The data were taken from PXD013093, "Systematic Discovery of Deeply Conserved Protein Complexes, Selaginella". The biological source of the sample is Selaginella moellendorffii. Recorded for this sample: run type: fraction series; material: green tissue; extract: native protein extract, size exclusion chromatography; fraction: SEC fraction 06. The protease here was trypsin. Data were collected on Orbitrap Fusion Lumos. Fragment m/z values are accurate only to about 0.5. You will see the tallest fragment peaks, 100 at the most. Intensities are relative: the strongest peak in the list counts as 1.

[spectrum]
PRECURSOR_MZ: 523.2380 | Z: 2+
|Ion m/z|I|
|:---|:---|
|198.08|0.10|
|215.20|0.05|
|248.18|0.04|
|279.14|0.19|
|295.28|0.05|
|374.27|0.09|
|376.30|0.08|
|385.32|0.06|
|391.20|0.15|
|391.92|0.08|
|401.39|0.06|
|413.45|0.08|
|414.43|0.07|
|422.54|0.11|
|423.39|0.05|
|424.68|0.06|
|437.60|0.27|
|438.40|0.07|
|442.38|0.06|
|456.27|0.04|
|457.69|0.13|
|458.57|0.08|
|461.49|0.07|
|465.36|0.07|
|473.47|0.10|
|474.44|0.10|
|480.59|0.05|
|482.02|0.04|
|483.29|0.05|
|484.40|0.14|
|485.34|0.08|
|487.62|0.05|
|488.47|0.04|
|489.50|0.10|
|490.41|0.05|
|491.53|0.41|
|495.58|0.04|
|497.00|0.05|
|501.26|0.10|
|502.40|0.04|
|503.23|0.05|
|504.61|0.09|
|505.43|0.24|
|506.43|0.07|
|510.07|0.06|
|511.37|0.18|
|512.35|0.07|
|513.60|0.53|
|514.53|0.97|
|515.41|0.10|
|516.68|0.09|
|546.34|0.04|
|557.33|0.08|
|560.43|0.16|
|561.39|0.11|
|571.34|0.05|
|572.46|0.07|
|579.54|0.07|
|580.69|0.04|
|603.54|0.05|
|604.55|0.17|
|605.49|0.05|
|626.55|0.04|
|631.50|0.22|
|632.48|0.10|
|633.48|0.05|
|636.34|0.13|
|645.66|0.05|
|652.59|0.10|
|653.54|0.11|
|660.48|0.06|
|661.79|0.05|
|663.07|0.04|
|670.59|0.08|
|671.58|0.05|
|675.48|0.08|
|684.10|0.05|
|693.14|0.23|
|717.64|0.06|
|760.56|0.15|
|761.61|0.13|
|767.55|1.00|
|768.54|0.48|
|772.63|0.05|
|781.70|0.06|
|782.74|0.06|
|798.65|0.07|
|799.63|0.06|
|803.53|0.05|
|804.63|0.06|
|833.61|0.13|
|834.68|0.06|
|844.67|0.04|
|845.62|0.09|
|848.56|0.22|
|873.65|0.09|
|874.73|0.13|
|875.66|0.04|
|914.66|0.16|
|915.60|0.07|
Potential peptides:
1) MM(+15.99)YDIQTK (prob. 90%)
2) M(+15.99)MYDIQTK (prob. 10%)
Localization is not certain.
Molecular formula: C44H72N10O15S2 | Calculated monoisotopic mass: 1044.4620 Da | Matched intensity: 30% | Backbone bonds with an ion: 6 of 7 | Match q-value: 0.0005 | Protein: Large ribosomal subunit protein uL23 N-terminal domain-containing protein (SELMODRAFT_271663, D8SKB2) | Position in protein: 109-116 | Stretches of unproven order: T7-K8
Identified fragments under the best match: y6 at 767.55, precursor-H2O(2+) at 514.53, y6 iso1 at 768.54, b2 at 279.14, y5 at 604.55, y7 at 914.66, y4 at 489.50, b4 at 557.33, y3 at 376.30, y7 iso1 at 915.60, b3 at 442.38, y5 iso1 at 605.49, y2 at 248.18